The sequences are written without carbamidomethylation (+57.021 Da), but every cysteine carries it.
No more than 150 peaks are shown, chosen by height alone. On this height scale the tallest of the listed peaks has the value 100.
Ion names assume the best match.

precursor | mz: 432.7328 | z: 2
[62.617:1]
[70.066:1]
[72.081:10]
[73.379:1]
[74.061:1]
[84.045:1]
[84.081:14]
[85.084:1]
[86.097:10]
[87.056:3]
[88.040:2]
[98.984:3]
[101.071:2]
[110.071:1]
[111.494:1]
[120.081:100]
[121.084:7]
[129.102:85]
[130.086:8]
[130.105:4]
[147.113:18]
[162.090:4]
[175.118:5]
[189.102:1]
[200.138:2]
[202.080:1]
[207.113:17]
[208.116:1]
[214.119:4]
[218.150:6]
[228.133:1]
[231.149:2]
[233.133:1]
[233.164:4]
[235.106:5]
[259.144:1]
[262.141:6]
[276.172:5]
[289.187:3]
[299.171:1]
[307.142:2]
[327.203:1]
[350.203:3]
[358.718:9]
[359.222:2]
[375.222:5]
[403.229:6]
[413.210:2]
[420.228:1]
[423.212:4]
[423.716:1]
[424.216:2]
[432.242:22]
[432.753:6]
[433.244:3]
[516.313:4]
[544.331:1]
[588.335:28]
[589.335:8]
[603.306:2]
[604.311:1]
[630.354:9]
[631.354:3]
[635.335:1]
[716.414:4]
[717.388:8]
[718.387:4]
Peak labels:
147.11 → y1 +K
218.15 → y2 +A
289.19 → y3 +A
403.23 → y4 +N
516.31 → y5 +I
630.35 → y6 +N
717.39 → y7 +S
235.11 → b2 +FS
129.10 → y1-H2O
130.09 → y1-NH3
200.14 → y2-H2O
207.11 → a2
202.08 → internal-SN
228.13 → internal-NI
299.17 → internal-INA
84.08 → imm K-NH3
86.10 → imm L/I
87.06 → imm N
120.08 → imm F
85.08 → imm K-NH3 iso1
121.08 → imm F iso1
130.11 → y1-H2O iso1
208.12 → a2 iso1
631.35 → y6 iso1
718.39 → y7 iso1
ID: FSNINAAK
Posterior probability: 99%
PTMs: none; Elemental formula: C38H61N11O12; Mass error: +1.1 ppm; Intensity explained: 66%; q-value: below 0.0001; Source protein: T-complex protein 1 subunit delta (100118805, A0A7M7G3I7); Residues: 25-32; Neutral mass: 863.451 Da

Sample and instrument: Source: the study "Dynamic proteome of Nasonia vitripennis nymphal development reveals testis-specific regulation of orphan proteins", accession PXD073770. Origin (species): Nasonia vitripennis. Proteolysis was carried out with trypsin. Instrument | Q Exactive HF.